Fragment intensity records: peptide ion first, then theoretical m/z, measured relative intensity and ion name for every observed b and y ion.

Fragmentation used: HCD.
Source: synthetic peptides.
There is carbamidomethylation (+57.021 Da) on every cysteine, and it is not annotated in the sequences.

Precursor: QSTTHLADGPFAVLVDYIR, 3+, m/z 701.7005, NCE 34
175.1190   24 (y1); 216.0979   4 (b2); 288.2030   4 (y2); 451.2664   38 (y3); 456.2145   9 (b9++); 504.7409   16 (b10++); 566.2933   37 (y4); 578.2751   11 (b11++);
613.7936   9 (b12++); 665.3617   78 (y5); 668.3362   3 (b6); 739.3734   5 (b7); 778.4457   100 (y6); 854.4003   5 (b8); 877.5142   47 (y7); 911.4218   26 (b9);
948.5513   34 (y8); 1095.6198   10 (y9); 1155.5430   7 (b11); 1192.6725   4 (y10); 1226.5801   11 (b12); 1249.6940   3 (y11); 1325.6484   3 (b13); 1364.7208   2 (y12)

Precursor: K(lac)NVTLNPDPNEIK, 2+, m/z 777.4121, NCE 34
147.1128   9 (y1); 260.1969   7 (y2); 315.1663   67 (b2); 389.2395   2 (y3); 414.2347   39 (b3); 503.2824   4 (y4); 515.2824   10 (b4); 583.2960   3 (b10++);
600.3351   100 (y5); 628.3665   5 (b5); 715.3621   5 (y6); 742.4094   2 (b6); 812.4149   44 (y7); 926.4578   24 (y8); 1039.5419   13 (y9); 1140.5895   26 (y10);
1239.6580   11 (y11); 1353.7009   5 (y12)

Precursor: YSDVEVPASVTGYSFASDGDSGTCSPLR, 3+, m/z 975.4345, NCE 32
175.1190   90 (y1); 251.1026   14 (b2); 288.2030   8 (y2); 366.1296   27 (b3); 367.1867   8 (y6++); 385.2558   32 (y3); 465.1980   23 (b4); 472.2878   45 (y4);
582.7511   7 (y11++); 594.2406   88 (b5); 632.3185   60 (y5); 693.3090   78 (b6); 733.3661   18 (y6); 790.3876   42 (y7); 877.4196   86 (y8); 948.4309   27 (b9);
992.4466   31 (y9); 1049.4680   96 (y10); 1148.5470   36 (b11); 1164.4950   27 (y11); 1166.0315   2 (y23++); 1251.5270   100 (y12); 1322.5641   40 (y13); 1469.6326   3 (y14);
1556.6646   23 (y15); 1877.7970   17 (y18)

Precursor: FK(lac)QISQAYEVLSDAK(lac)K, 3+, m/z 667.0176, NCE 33
147.1128   16 (y1); 267.1501   2 (y4++); 338.6869   4 (b5++); 347.2289   52 (y2); 348.1918   26 (b2); 402.7162   10 (b6++); 418.2660   26 (y3); 438.2347   23 (b7++);
476.2504   39 (b3); 519.7664   6 (b8++); 533.2930   29 (y4); 584.2877   2 (b9++); 589.3344   29 (b4); 620.3250   100 (y5); 676.3665   8 (b5); 733.4091   92 (y6);
762.4012   5 (y13++); 791.3934   5 (b13++); 804.4250   18 (b6); 832.4775   57 (y7); 875.4622   57 (b7); 961.5201   47 (y8); 1038.5255   8 (b8); 1124.5834   15 (y9);
1167.5681   8 (b9); 1195.6205   7 (y10); 1266.6365   3 (b10)

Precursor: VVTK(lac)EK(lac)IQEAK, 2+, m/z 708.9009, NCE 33
147.1128   17 (y1); 199.1441   42 (b2); 218.1499   23 (y2); 300.1918   8 (b3); 347.1925   24 (y3); 475.2511   34 (y4); 500.3079   3 (b4); 559.3086   19 (y8++);
588.3351   28 (y5); 609.8325   25 (y9++); 629.3505   4 (b5); 788.4512   46 (y6); 829.4666   4 (b6); 917.4938   100 (y7); 1117.6100   40 (y8); 1218.6576   100 (y9);
1317.7261   6 (y10)

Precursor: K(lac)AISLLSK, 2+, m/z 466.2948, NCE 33
147.1128   51 (y1); 234.1448   98 (y2); 272.1605   68 (b2); 347.2289   54 (y3); 385.2445   65 (b3); 460.3130   13 (y4); 472.2766   17 (b4); 547.3450   62 (y5);
660.4291   100 (y6); 731.4662   74 (y7)

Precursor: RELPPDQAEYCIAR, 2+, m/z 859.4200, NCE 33
175.1190   99 (y1); 286.1510   16 (b2); 399.2350   35 (b3); 611.7797   14 (y10++); 660.3061   54 (y11++); 682.3341   18 (y5); 708.3675   100 (b6); 1010.4724   89 (y8);
1036.5059   20 (b9); 1222.5521   15 (y10); 1319.6049   51 (y11); 1359.5997   18 (b11); 1432.6890   19 (y12); 1543.7209   21 (b13); 1561.7316   20 (y13)

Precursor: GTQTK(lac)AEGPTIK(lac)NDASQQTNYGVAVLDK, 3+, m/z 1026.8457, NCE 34
147.1128   74 (y1); 159.0764   47 (b2); 262.1397   94 (y2); 375.2238   90 (y3); 474.2922   49 (y4); 545.3293   100 (y5); 1079.5731   55 (y10); 1156.5845   61 (b11);
1460.7303   57 (y26++)